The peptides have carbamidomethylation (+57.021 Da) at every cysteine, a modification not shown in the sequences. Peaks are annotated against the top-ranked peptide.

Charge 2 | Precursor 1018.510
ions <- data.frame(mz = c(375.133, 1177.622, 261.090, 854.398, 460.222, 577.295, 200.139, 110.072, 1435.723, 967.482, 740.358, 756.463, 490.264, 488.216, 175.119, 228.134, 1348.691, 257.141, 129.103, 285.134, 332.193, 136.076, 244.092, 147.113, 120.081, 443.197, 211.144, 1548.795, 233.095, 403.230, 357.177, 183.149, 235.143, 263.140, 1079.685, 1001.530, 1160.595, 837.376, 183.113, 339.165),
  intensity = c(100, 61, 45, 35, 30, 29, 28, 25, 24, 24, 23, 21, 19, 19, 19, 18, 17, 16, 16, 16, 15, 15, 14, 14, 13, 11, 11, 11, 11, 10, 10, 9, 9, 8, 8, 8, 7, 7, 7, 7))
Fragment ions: 147.113: y1, 332.193: y3, 403.230: y4, 490.264: y5, 577.295: y6, 740.358: y7, 854.398: y8, 967.482: y9, 1177.622: y11, 1348.691: y13, 1435.723: y14, 1548.795: y15, 261.090: b2, 375.133: b3, 488.216: b4, 129.103: y1-H2O, 837.376: y8-NH3, 1160.595: y11-NH3, 233.095: a2, 460.222: a4, 183.149: PL-CO internal, 200.139: NI-CO internal, 211.144: PL internal, 228.134: NI internal, 244.092: EN internal, 339.165: ENI-H2O internal, 357.177: ENI internal, 136.076: immonium Y
Sequences that fit:
1. MENILSGNPLLNYSSAGQK (near certain)
Modifications: none | Formula: C87H142N24O30S | Matched intensity: 80% | Cleavages seen: 14 of 18 | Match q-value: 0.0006 | Source protein: Protein CWC15 homolog (LOC126910826, A0A2H1WH32) | Organism: Spodoptera frugiperda | Order not shown by the fragments: M1-E2, G7-N8, P9-L10, G17-Q18

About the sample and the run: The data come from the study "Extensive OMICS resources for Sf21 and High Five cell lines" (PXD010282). Species listed for the study: Spodoptera frugiperda and Trichoplusia ni. Digestion was done with trypsin. Multiply charged fragments may be listed at their singly charged m/z, since the data were charge-deconvoluted.